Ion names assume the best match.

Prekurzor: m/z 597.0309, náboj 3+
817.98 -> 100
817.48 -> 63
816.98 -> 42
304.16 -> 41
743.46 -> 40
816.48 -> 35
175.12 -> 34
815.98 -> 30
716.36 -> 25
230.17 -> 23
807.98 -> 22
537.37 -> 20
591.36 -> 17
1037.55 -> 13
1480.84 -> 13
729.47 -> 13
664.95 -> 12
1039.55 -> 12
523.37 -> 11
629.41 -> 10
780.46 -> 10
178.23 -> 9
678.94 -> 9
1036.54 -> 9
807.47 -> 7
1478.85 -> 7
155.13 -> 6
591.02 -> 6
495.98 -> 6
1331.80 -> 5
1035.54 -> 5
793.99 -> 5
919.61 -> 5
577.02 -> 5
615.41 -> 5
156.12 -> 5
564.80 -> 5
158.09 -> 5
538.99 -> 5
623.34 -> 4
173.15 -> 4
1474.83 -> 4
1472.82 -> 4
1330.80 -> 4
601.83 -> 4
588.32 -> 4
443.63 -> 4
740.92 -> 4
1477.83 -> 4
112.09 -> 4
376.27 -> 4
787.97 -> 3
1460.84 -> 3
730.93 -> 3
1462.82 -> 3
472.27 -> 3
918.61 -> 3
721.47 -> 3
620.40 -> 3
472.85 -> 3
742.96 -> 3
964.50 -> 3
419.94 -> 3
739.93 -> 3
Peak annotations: 175.12 is y1, 304.16 is y2, 716.36 is y6, 601.83 is y8^2, 472.85 is b2^2, 537.37 is b3^2, 629.41 is b5^2, 678.94 is b6^2, 743.46 is b7^2, 807.98 is b8^2, 158.09 is y1-17, 620.40 is b5-18^2, 591.02 is prec-18^3, 591.36 is prec-17^3, 112.09 is imm(R-17), 230.17 is cleaved tag
ID: (tmt)-K(tmt)K(tmt)EPSVEER - 99%
Modifications: a TMT 6/10/11-plex tag on the N-terminus, a TMT 6/10/11-plex tag on K1 and a TMT 6/10/11-plex tag on K2; Elemental formula: C70[13C]12H140N17[15N]3O23; Intensity explained: 34%; Cleavages seen: 7 of 8; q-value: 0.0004; Neutral mass: 1788.071 Da; Order taken from the database: P4-S5

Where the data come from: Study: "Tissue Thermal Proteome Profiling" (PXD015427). The biological source of the sample is Rattus norvegicus. The proteins had been digested by trypsin. Instrument used: Q Exactive. Fragmentation used: HCD.